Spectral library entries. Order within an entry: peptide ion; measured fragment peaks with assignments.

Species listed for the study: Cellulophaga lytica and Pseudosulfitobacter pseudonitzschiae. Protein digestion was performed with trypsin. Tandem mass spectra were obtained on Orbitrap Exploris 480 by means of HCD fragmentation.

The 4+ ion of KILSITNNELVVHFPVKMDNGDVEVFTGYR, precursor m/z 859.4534
> 101.107; 61 <a1>
> 110.071; 194 <imm(H)>
> 129.102; 1000
> 173.129; 79 <int. LS-CO>
> 183.149; 71
> 185.129; 60
> 197.165; 208
> 201.123; 99 <int. LS>
> 229.118; 64 <int. VE>
> 242.187; 117 <b2>
> 285.134; 77 <int. HF>
> 355.271; 120 <b3>
> 385.208; 82
> 395.203; 103 <y3>
> 496.251; 185 <y4>
> 507.287; 83 <b9++>
> 555.393; 80 <b5>
> 643.320; 447 <y5>
> 704.674; 94
> 731.428; 148 <b13++>
> 742.389; 354 <y6>
> 804.961; 114 <b14++>
> 815.882; 100 <y14++>
> 822.440; 114 <b22+++>
> 855.199; 123 <p-NH3++++>
> 855.444; 212 <p-NH3++++ isotope>
> 866.484; 120
> 867.489; 129 <b8-NH3>
> 871.433; 465 <y7>
> 903.022; 99 <b16++>
> 912.777; 70
> 913.130; 116
> 913.947; 338 <y16++>
> 955.471; 77
> 960.805; 120 <y25+++>
> 961.786; 72
> 970.500; 257 <y8>
> 987.477; 277 <y17++>
> 998.837; 113
> 999.533; 73
> 1013.564; 150 <b9>
> 1022.174; 78
> 1027.519; 128 <y27+++>
> 1055.565; 61
> 1056.014; 307 <y18++>
> 1059.537; 71
> 1065.210; 161 <y28+++>
> 1065.542; 366 <y28+++ isotope>
> 1085.523; 101 <y9>
> 1103.236; 83
> 1105.547; 174 <y19++>
> 1113.047; 78
> 1126.647; 111 <b10>
> 1142.546; 128 <y10>
> 1155.084; 119 <y20++>
> 1211.615; 79 <y21++>
> 1225.709; 128 <b11>
> 1256.606; 125 <y11>
> 1263.610; 97
> 1324.796; 109 <b12>
> 1371.619; 73 <y12>
> 1390.686; 89
> 1440.708; 76 <y25++>
> 1502.670; 63 <y13>
Estimated confidence: almost certain

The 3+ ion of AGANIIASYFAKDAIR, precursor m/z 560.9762
> 101.071; 72 <a2>
> 120.081; 81 <imm(F)>
> 129.066; 230 <b2>
> 129.102; 104
> 136.076; 141 <imm(Y)>
> 143.118; 135
> 155.082; 111
> 157.134; 55 <int. IA-CO>
> 175.120; 64 <y1>
> 185.130; 78 <int. IA>
> 186.087; 156 <int. AN>
> 199.181; 683
> 200.103; 112 <b3>
> 200.139; 151 <int. AK>
> 227.175; 285
> 228.135; 101 <int. NI>
> 233.129; 327
> 243.109; 119 <int. GAN>
> 254.149; 68 <int. IAS-H2O>
> 261.124; 386
> 269.124; 103
> 272.162; 56 <int. IAS>
> 284.197; 335
> 314.146; 189 <b4>
> 356.193; 64 <int. GANI>
> 359.240; 144 <y3>
> 360.192; 157
> 369.287; 138
> 382.209; 197
> 399.232; 89
> 406.229; 94
> 410.204; 102 <b5-NH3>
> 410.738; 119 <y7++>
> 427.231; 79 <b5>
> 429.578; 65
> 443.229; 64
> 461.241; 61
> 474.268; 107 <y4>
> 492.268; 155 <y8++>
> 513.802; 87
> 519.314; 79
> 535.785; 336 <y9++>
> 571.305; 731 <y10++>
> 595.334; 98
> 602.364; 183 <y5>
> 627.846; 758 <y11++>
> 634.856; 58
> 643.859; 1000
> 656.374; 154 <y6-NH3>
> 673.401; 365 <y6>
> 684.386; 144 <y12++>
> 727.412; 241
> 741.418; 90 <y13++>
> 805.441; 65 <y15++>
> 820.469; 360 <y7>
> 826.478; 168
> 927.528; 485
> 983.532; 159 <y8>
> 1026.598; 377
> 1070.564; 304 <y9>
> 1141.601; 327 <y10>
> 1189.654; 132
> 1254.684; 91 <y11>
> 1286.707; 98
Estimated confidence: almost certain

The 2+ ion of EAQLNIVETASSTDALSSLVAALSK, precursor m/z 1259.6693
> 101.071; 169 <imm(Q)>
> 139.967; 116
> 228.134; 189 <int. LN>
> 234.146; 196 <y2>
> 311.136; 463 <b3-H2O>
> 329.146; 537 <b3>
> 339.168; 92
> 347.229; 249 <y3>
> 356.193; 215 <int. QLN>
> 396.221; 107
> 418.266; 384 <y4>
> 424.218; 176 <b4-H2O>
> 428.215; 150
> 442.234; 263 <b4>
> 489.304; 607 <y5>
> 511.255; 121
> 528.270; 107
> 538.262; 276 <b5-H2O>
> 539.250; 383 <b5-NH3>
> 556.274; 496 <b5>
> 588.376; 392 <y6>
> 624.350; 158
> 641.359; 255 <a6>
> 651.352; 569 <b6-H2O>
> 652.337; 576 <b6-NH3>
> 669.355; 1000 <b6>
> 674.322; 98
> 713.421; 100
> 751.404; 207 <b7-NH3>
> 766.368; 129
> 768.427; 380 <b7>
> 787.409; 132
> 788.496; 194 <y8>
> 805.431; 121
> 817.411; 202
> 818.415; 415
> 875.515; 517 <y9>
> 897.461; 148 <b8>
> 898.476; 118
> 918.447; 111
> 919.449; 177
> 988.596; 119 <y10>
> 998.512; 225 <b9>
> 1016.523; 94
> 1032.516; 150
> 1059.649; 266 <y11>
> 1069.545; 94 <b10>
> 1138.509; 97
> 1174.672; 257 <y12>
> 1241.642; 130
> 1275.717; 291 <y13>
> 1362.745; 382 <y14>
> 1449.784; 661 <y15>
> 1520.833; 401 <y16>
> 1522.809; 161
> 1621.884; 480 <y17>
> 1622.862; 271
> 1732.929; 145 <y18-H2O>
> 1750.907; 446 <y18>
> 1751.879; 443
> 1849.940; 459 <y19>
> 1850.972; 339
> 1940.746; 123
> 1964.073; 134
Estimated confidence: almost certain